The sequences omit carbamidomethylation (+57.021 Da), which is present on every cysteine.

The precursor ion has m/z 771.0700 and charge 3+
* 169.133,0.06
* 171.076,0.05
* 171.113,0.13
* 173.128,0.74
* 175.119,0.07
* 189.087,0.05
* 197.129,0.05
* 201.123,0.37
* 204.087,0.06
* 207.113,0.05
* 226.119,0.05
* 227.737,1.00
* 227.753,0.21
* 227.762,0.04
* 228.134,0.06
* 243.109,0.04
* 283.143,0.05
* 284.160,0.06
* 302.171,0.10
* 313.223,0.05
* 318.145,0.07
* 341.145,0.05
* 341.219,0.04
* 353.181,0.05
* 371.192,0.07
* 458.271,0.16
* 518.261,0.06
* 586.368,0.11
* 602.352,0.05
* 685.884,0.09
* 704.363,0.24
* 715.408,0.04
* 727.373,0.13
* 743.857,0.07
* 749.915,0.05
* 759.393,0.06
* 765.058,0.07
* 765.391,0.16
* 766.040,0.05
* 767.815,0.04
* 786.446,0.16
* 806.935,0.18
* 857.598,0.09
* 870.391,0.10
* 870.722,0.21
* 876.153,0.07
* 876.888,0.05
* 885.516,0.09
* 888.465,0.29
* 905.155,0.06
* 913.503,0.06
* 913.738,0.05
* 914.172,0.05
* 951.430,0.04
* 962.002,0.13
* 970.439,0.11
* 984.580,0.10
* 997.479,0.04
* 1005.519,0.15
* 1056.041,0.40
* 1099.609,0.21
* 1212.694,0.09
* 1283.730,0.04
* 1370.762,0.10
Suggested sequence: TVTSFYNQSAIDVVAEKPSVR
Chance of being right: 0.99
Other possibilities: none
Molecular formula: C102H163N27O34
Intensity explained: 59%
Cleavages seen: 17 of 20
Stretches of unproven order: T1-V2, P18-V20
Fragment annotation:
173.128 a(2)
1056.041 y(19)^2
201.123 b(2)
888.465 y(16)^2
704.363 y(19)^3
1099.609 y(10)
806.935 y(15)^2
765.391 parent-NH3^3
786.446 y(7)
458.271 y(4)
1005.519 y(18)^2
171.113 internal VA
962.002 y(17)^2
586.368 y(5)
984.580 y(9)
302.171 b(3)
1370.762 y(13)
885.516 y(8)
1212.694 y(11)
685.884 y(13)^2
765.058 parent-H2O^3
175.119 y(1)
371.192 b(4)-H2O
518.261 b(5)-H2O
284.160 b(3)-H2O
189.087 internal TS
171.076 internal TS-H2O
749.915 y(14)^2
715.408 y(6)
1283.730 y(12)
243.109 internal NQ

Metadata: Cleavage enzyme: trypsin. These are HCD spectra.